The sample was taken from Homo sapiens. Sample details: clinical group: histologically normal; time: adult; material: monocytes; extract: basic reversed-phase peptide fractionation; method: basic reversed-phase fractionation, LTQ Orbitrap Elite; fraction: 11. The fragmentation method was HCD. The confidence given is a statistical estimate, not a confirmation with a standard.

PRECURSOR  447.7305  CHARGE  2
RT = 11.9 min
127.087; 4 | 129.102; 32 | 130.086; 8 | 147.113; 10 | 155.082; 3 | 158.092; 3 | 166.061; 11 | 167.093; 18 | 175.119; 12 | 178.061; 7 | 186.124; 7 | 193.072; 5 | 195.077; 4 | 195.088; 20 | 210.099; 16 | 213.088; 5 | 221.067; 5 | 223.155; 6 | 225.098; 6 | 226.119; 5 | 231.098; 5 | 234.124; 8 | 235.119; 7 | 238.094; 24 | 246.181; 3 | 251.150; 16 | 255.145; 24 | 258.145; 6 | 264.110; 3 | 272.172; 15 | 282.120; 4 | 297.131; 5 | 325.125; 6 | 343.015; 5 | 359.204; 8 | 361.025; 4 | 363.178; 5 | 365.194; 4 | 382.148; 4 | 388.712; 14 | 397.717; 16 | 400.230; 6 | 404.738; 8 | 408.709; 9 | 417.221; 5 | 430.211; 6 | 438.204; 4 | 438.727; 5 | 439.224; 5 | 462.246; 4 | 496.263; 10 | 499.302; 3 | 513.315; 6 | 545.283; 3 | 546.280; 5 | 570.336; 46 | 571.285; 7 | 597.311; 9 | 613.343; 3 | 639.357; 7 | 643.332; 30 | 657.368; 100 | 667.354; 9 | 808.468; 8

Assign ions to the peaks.
175.119 [y1 +R], 272.172 [y2 +P], 400.230 [y3 +Q], 513.315 [y4 +L], 570.336 [y5 +G], 657.368 [y6 +S], 397.717 [y7++ +H], 238.094 [b2 +[Carbamyl]-GH], 325.125 [b3 +S], 382.148 [b4 +G], 158.092 [y1-NH3], 255.145 [y2-NH3], 639.357 [y6-H2O], 388.712 [y7-H2O++], 210.099 [a2], 297.131 [a3], 438.727 [precursor-H2O++], 225.098 [int HS], 226.119 [int QP], 258.145 [int SGL], 264.110 [int HSG-H2O], 282.120 [int HSG]

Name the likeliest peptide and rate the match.
[Carbamyl]-GHSGLQPR (prob. 99%)

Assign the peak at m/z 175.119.
The m/z 175.119 peak is y1, meaning the last residue (R), charge 1+.

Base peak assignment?
What appears at m/z 657.368 is y6, namely the last 6 residues (SGLQPR), charge 1+.

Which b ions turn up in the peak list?
b2, b3 and b4.

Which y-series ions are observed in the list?
y1, y2, y3, y4, y5, y6 and y7.